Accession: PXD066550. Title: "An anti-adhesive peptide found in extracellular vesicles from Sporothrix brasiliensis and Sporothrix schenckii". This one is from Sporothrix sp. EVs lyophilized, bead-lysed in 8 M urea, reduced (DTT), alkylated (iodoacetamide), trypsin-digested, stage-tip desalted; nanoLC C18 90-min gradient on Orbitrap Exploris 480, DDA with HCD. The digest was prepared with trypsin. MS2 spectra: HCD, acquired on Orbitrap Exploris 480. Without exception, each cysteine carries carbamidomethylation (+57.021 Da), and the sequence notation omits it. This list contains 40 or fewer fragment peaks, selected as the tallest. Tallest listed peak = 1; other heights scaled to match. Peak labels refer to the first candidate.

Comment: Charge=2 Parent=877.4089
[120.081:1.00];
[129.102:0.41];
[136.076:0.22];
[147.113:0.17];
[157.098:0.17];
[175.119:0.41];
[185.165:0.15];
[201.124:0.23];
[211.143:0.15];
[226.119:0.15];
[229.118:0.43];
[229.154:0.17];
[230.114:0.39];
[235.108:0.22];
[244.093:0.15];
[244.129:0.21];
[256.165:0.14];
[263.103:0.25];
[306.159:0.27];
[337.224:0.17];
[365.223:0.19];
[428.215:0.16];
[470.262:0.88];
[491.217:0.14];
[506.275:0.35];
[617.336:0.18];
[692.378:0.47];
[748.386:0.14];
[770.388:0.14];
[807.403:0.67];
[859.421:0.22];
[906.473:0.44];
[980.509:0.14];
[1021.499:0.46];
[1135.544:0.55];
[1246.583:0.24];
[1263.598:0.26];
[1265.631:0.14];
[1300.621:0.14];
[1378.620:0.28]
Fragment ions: 175.12 is y1; 306.16 is y2; 506.28 is y4; 692.38 is y6; 807.40 is y7; 906.47 is y8; 1021.50 is y9; 1135.54 is y10; 1263.60 is y11; 1378.62 is y12; 229.12 is b2; 491.22 is b4; 1246.58 is y11-NH3; 201.12 is a2; 235.11 is internal DF-CO; 244.09 is internal DQ; 263.10 is internal DF; 120.08 is imm F
Assignment: IDFDQNDVDSVTVMR
Conf.: confident
Other possibilities: none found
Modified residues: none
Chemical formula: C73H116N20O28S
Share of listed intensity explained: 59%
Bonds covered: 11 of 14
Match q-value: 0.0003
Neutral mass: 1752.803 Da
Stretches of unproven order: I1-D2, S10-V11, T12-V13